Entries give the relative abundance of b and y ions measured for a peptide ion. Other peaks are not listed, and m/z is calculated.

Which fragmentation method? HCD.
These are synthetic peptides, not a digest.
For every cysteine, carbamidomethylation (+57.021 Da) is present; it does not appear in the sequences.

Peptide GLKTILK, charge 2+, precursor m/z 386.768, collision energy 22
147.11 60 y1
171.11 21 b2
260.20 18 y2
299.21 6 b3
301.72 45 y5++
358.26 18 y6++
373.28 7 y3
400.26 7 b4
474.33 54 y4
513.34 25 b5
602.42 100 y5
626.42 42 b6

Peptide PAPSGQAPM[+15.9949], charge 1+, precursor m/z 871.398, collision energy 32
166.05 5 y1
169.10 12 b2
263.11 91 y2
266.15 3 b3
334.14 26 y3
353.18 10 b4
410.20 7 b5
462.20 2 y4
519.22 3 y5
538.26 48 b6
609.30 100 b7
703.31 58 y7
706.35 5 b8
774.35 5 y8

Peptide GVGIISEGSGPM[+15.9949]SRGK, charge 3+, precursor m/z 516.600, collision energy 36
147.11 16 y1
157.10 64 b2
204.13 10 y2
214.12 63 b3
327.20 13 b4
346.18 19 y6++
374.69 18 y7++
418.21 12 y8++
446.72 36 y9++
447.27 19 y4
511.24 19 y10++
554.76 100 y11++
594.30 13 y5
611.30 64 y12++
691.36 35 y6
696.35 28 y14++
748.38 52 y7
835.41 26 y8
892.43 80 y9
1021.47 25 y10
1108.51 48 y11
1221.59 5 y12